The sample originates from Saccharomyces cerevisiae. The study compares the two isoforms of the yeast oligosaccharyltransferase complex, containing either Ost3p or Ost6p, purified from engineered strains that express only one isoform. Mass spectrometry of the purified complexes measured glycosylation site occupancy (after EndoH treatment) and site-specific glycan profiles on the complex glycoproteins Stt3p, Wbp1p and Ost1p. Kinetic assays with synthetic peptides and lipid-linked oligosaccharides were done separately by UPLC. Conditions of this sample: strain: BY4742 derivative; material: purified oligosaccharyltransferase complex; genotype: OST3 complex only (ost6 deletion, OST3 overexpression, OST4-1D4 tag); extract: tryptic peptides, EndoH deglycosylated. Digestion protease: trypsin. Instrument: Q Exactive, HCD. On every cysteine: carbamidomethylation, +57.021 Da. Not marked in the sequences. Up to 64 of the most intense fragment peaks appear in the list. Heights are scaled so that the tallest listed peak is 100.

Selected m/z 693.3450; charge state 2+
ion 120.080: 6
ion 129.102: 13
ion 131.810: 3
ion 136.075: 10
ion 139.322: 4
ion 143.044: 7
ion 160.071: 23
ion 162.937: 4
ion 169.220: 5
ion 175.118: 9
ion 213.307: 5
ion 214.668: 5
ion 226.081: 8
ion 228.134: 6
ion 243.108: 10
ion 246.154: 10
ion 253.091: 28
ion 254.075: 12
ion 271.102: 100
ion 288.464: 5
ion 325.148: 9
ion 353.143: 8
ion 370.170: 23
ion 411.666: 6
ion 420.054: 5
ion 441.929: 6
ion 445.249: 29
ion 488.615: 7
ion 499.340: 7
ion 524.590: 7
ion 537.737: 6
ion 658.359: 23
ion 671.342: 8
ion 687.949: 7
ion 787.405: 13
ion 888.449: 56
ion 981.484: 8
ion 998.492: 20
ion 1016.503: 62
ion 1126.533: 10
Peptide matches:
- [+27.9949]-NQVQTENVAQAR [0.80]
Neutral mass: 1384.675 Da
Fragment annotation: 143.04 is b1, 175.12 is y1, 228.13 is int. QV, 243.11 is a2, 246.15 is y2, 253.09 is b2-H2O, 254.08 is b2-NH3, 271.10 is b2, 353.14 is b3-NH3, 370.17 is b3, 445.25 is y4, 658.36 is y6, 787.41 is y7, 888.45 is y8, 998.49 is y9-H2O, 1016.50 is y9